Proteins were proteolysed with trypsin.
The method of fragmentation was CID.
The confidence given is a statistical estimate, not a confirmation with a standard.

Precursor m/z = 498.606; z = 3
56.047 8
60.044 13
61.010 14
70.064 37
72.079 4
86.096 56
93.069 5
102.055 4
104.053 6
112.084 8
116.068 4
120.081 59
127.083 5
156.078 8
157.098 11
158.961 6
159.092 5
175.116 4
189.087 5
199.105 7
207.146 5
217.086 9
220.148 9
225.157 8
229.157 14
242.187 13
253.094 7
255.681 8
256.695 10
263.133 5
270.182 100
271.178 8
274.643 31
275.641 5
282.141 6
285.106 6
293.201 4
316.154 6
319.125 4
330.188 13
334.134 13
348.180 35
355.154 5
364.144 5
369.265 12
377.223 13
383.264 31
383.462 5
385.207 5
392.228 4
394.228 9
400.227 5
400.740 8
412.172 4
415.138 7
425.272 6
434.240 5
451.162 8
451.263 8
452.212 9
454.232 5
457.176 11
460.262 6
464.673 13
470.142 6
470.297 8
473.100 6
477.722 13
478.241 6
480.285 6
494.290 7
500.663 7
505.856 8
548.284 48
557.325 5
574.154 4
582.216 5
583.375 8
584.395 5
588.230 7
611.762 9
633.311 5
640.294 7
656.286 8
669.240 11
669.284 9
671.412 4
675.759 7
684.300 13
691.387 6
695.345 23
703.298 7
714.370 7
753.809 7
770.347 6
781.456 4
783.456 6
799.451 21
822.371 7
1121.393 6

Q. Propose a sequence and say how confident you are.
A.
* LKDLLSEFPEFR (0.99)

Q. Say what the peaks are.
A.
60.044 → imm(S)
70.064 → imm(P)
86.096 → imm(L/I)
102.055 → imm(E)
120.081 → imm(F)
175.116 → y1
225.157 → b2-NH3
242.187 → b2
274.643 → y4++
348.180 → y5++
400.227 → b7++
470.297 → b4
548.284 → y4
583.375 → b5
695.345 → y5
781.456 → b7-H2O
799.451 → b7

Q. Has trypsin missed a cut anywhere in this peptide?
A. 1, on the C-terminal side of K2.

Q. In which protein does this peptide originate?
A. DUF7975 domain-containing protein (HFX_2513, I3R7I5), residues 69 to 80.

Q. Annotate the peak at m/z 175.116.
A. m/z 175.116 represents y1, namely the last residue (R), charge 1+.